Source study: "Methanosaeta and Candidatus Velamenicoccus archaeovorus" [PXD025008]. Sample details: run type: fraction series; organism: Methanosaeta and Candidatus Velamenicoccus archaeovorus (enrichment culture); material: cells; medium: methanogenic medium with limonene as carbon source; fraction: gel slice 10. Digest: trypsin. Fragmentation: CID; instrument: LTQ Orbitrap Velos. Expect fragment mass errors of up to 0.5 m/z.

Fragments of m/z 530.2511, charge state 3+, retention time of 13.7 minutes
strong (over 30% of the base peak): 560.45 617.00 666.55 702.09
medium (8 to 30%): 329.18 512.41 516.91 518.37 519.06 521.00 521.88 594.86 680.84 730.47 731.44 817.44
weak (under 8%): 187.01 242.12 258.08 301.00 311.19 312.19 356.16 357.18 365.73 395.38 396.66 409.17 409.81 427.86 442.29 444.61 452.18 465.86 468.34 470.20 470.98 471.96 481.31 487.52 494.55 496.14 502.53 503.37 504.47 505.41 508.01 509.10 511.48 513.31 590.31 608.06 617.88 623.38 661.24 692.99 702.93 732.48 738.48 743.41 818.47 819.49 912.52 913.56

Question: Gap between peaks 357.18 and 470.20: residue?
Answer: The step is 113.02; leucine or isoleucine (L/I) has residue mass 113.08 and matches it.

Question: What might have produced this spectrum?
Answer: GEAVLSAGDDRHSM(ox)K - very high, 99%

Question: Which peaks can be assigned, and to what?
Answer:
518.37	y(4)
481.31	y(8)²⁺
516.91	y(9)²⁺
560.45	y(10)²⁺
617.00	y(11)²⁺
666.55	y(12)²⁺
702.09	y(13)²⁺
187.01	b(2)
258.08	b(3)
357.18	b(4)
470.20	b(5)
452.18	b(5)-H2O
329.18	a(4)

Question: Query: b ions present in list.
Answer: b2, b3, b4 and b5.